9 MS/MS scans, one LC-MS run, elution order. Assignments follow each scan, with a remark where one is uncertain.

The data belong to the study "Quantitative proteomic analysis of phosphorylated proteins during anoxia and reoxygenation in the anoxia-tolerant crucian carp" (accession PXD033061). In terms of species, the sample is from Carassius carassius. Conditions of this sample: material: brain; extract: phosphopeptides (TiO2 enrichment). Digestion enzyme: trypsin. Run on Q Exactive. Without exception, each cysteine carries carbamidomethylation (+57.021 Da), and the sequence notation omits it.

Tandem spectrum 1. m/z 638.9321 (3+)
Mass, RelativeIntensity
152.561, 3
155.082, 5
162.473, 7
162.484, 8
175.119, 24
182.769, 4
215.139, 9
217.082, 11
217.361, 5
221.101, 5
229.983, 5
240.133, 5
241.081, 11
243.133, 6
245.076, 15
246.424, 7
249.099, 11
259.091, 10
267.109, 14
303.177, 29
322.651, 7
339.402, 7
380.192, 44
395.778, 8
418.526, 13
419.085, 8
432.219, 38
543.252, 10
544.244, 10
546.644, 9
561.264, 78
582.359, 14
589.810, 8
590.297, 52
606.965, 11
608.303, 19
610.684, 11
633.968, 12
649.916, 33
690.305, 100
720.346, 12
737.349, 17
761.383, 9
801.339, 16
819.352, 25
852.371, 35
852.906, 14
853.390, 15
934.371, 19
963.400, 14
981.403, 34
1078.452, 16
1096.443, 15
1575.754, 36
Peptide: EHLLDEDEDEEEEQR
Estimated probability: 0.99
Chemical formula: C76H115N21O37
Calculated monoisotopic mass: 1913.7763 Da
Order not shown by the fragments: E1-H2, L4-D5
Labelled peaks: [(175.119, "y_1"), (303.177, "y_2"), (432.219, "y_3"), (561.264, "y_4"), (690.305, "y_5"), (819.352, "y_6"), (934.371, "y_7"), (267.109, "b_2"), (380.192, "b_3"), (608.303, "b_5"), (737.349, "b_6"), (852.371, "b_7"), (981.403, "b_8"), (1096.443, "b_9"), (543.252, "y_4-H2O"), (544.244, "y_4-NH3"), (801.339, "y_6-H2O"), (249.099, "b_2-H2O"), (590.297, "b_5-H2O"), (963.400, "b_8-H2O"), (217.082, "internal DE-CO"), (241.081, "internal EE-H2O"), (245.076, "internal DE"), (259.091, "internal EE")]

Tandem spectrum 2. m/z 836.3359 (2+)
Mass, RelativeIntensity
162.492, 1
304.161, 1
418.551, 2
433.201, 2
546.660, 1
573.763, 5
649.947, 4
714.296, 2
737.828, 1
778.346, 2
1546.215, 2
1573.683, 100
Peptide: GGPTDFREPS(ph)DEER
Estimated probability: 0.90
Chemical formula: C65H99N20O30P
Calculated monoisotopic mass: 1670.6574 Da
Order not shown by the fragments: G1-D11, E13-R14
Labelled peaks: [(304.161, "y_2"), (433.201, "y_3"), (714.296, "y_6-H3PO4"), (573.763, "y_9-H3PO4++")]

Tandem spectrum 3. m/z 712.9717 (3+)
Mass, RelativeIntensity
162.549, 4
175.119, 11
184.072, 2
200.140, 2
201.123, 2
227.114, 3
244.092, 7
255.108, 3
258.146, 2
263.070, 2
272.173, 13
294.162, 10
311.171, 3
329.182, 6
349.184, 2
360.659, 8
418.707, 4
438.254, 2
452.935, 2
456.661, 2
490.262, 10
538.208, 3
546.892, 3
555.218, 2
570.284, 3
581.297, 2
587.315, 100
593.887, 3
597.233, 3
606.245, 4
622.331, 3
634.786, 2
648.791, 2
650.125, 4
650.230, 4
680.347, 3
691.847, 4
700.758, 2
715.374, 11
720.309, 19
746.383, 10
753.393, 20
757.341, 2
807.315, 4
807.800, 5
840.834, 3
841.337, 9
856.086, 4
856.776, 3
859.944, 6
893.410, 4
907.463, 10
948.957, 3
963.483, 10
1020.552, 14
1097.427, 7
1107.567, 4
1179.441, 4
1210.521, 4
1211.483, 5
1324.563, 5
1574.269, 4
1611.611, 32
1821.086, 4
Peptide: GGS(ph)AECLHTNSDLQPSLDR
Estimated probability: 0.55
Competing matches: GGSAECLHTNS(ph)DLQPSLDR, 0.25; GGSAECLHT(ph)NSDLQPSLDR, 0.05
Labelled peaks for the leading candidate: [(175.119, "y_1"), (490.262, "y_4"), (587.315, "y_5"), (294.162, "y_5++"), (715.374, "y_6"), (570.284, "y_5-NH3"), (349.184, "y_6-H2O++"), (184.072, "b_3-H3PO4"), (255.108, "b_4-H3PO4"), (1211.483, "b_12-H3PO4"), (606.245, "b_12-H3PO4++"), (1324.563, "b_13-H3PO4")]

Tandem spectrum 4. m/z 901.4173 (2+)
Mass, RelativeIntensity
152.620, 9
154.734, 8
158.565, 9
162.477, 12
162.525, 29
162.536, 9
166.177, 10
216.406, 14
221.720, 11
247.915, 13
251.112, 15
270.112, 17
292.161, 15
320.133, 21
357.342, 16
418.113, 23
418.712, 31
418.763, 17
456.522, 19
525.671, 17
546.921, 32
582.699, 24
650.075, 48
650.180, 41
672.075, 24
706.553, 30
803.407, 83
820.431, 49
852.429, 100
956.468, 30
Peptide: (ac)-AHS(ph)PVQGSLPGM(ox)QNLK
Estimated probability: 0.60
Labelled peaks: [(803.407, "y_7"), (251.112, "b_2"), (418.113, "b_3"), (320.133, "b_3-H3PO4"), (852.429, "precursor-H3PO4++")]

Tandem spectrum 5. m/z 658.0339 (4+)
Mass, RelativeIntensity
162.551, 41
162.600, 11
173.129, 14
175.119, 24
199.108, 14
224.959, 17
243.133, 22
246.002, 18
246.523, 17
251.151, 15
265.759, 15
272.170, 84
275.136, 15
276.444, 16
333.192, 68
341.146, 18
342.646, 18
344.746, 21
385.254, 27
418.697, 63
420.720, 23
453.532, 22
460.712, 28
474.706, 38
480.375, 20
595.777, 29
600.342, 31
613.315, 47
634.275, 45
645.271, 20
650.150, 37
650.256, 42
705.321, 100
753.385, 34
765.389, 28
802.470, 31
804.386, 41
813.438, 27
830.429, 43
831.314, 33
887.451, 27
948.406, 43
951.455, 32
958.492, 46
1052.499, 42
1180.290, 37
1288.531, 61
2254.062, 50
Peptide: RRTS(ph)GYFPENCETFVAEGDWK
Estimated probability: 0.35
Competing matches: RRTSGY(ph)FPENCETFVAEGDWK, 0.35; RRT(ph)SGYFPENCETFVAEGDWK, 0.15
Labelled peaks for the leading candidate: [(333.192, "y_2"), (634.275, "y_5"), (705.321, "y_6"), (804.386, "y_7"), (951.455, "y_8"), (1052.499, "y_9"), (948.406, "b_7"), (474.706, "b_7++"), (1288.531, "b_10"), (831.314, "b_13-NH3++"), (341.146, "internal PEN")]

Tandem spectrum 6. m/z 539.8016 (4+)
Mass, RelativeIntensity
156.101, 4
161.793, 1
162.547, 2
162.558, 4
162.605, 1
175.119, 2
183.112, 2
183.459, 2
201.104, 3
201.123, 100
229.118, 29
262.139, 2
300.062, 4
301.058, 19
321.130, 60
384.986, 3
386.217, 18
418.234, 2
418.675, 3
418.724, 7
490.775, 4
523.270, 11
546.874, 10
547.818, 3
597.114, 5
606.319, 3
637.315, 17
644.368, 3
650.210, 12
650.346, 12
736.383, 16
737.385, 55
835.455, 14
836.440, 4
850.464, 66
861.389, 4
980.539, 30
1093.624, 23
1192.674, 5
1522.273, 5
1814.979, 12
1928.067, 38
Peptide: DILLRPELEEIVVNHPNR
Estimated probability: 0.90
Chemical formula: C95H158N28O29
Calculated monoisotopic mass: 2155.1750 Da
Order not shown by the fragments: D1-I2, L4-I11, P16-N17
Labelled peaks: [(175.119, "y_1"), (386.217, "y_3"), (523.270, "y_4"), (262.139, "y_4++"), (637.315, "y_5"), (736.383, "y_6"), (835.455, "y_7"), (418.234, "y_7++"), (1814.979, "y_15"), (1928.067, "y_16"), (229.118, "b_2"), (201.123, "a_2")]

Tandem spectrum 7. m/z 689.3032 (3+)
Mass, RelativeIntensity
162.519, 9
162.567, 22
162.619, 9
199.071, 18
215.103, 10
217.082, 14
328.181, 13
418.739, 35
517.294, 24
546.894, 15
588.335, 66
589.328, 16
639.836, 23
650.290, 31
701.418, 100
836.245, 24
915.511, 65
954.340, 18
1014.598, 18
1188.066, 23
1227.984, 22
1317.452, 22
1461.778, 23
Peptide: HEDS(ph)TGESEVDVIAEQLK
Estimated probability: 0.55
Competing matches: HEDST(ph)GESEVDVIAEQLK, 0.30
Labelled peaks for the leading candidate: [(517.294, "y_4"), (588.335, "y_5"), (701.418, "y_6"), (915.511, "y_8"), (836.245, "b_7"), (954.340, "b_9-H3PO4"), (199.071, "internal ES-H2O"), (215.103, "internal VD"), (217.082, "internal ES")]

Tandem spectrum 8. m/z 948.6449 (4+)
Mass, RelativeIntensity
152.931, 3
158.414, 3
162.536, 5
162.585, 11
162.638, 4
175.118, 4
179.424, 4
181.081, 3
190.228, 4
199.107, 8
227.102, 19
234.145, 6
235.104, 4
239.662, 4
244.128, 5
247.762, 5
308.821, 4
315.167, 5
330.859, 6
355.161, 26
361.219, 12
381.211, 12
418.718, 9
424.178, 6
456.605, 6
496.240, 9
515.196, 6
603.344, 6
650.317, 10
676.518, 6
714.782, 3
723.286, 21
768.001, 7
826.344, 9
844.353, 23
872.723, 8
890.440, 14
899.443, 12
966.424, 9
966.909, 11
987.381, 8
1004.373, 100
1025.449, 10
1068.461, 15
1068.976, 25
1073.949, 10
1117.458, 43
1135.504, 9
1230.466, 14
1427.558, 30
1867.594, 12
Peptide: MPQQETECPEQSLSVECGQES(ph)PEHSFALDFSK
Estimated probability: 0.60
Competing matches: MPQQETECPEQSLSVECGQESPEHS(ph)FALDFSK, 0.30
Labelled peaks for the leading candidate: [(234.145, "y_2"), (381.211, "y_3"), (496.240, "y_4"), (1073.949, "y_18++"), (1117.458, "y_19++"), (844.353, "b_7"), (1004.373, "b_8"), (1230.466, "b_10"), (1068.461, "y_19-H3PO4++"), (826.344, "b_7-H2O"), (1427.558, "b_12-H2O"), (199.107, "internal PE-CO"), (227.102, "internal PE"), (355.161, "internal PEQ")]

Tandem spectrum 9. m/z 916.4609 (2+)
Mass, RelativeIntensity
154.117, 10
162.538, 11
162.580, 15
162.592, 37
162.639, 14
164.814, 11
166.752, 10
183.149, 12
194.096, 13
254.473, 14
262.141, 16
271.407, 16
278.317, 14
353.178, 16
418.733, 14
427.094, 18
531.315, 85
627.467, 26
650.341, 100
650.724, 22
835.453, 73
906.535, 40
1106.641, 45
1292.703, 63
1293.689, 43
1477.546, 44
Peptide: S(ph)LSTAGESLYLVLGVDK
Estimated probability: 0.70
Competing matches: SLS(ph)TAGESLYLVLGVDK, 0.15; SLST(ph)AGESLYLVLGVDK, 0.05
Labelled peaks for the leading candidate: [(262.141, "y_2"), (531.315, "y_5"), (906.535, "y_8"), (1106.641, "y_10"), (1292.703, "y_12")]